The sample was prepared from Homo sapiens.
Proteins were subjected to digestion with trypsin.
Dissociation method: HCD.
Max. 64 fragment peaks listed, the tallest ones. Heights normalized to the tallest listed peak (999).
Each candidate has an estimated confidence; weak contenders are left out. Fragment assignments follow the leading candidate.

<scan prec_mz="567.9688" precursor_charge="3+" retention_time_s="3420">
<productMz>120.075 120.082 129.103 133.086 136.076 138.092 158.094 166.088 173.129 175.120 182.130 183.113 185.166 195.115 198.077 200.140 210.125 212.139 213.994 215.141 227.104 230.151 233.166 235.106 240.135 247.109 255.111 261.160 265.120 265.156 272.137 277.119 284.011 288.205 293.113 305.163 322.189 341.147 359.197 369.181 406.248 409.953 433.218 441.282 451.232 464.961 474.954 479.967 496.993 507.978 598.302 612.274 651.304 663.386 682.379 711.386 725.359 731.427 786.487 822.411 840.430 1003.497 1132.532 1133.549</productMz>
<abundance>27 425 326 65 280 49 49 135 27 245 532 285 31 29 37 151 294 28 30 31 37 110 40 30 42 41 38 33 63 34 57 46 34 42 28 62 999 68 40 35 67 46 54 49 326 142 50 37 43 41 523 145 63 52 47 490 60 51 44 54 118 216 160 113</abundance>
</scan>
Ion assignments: 175.120 y1+; 322.189 y2+; 451.232 y3+; 598.302 y4+; 711.386 y5+; 840.430 y6+; 1003.497 y7+; 1132.532 y8+; 158.094 y1-NH3+; 305.163 y2-NH3+; 433.218 y3-H2O+; 210.125 b2-H2O+; 682.379 b6-NH3+; 200.140 a2+; 212.139 int(TK-H2O); 215.141 int(IT); 230.151 int(TK); 233.166 int(LF-CO); 261.160 int(LF); 265.120 int(EY-CO); 277.119 int(FE); 293.113 int(EY); 359.197 int(TKE); 120.082 Imm-F; 136.076 Imm-Y
Best hit: QVITKEYELFEFR
Assignment confidence: near certain
Other candidates: -
Modifications: none; Formula: C80H120N18O23; Intensity explained: 61%; Bond coverage: 8 of 12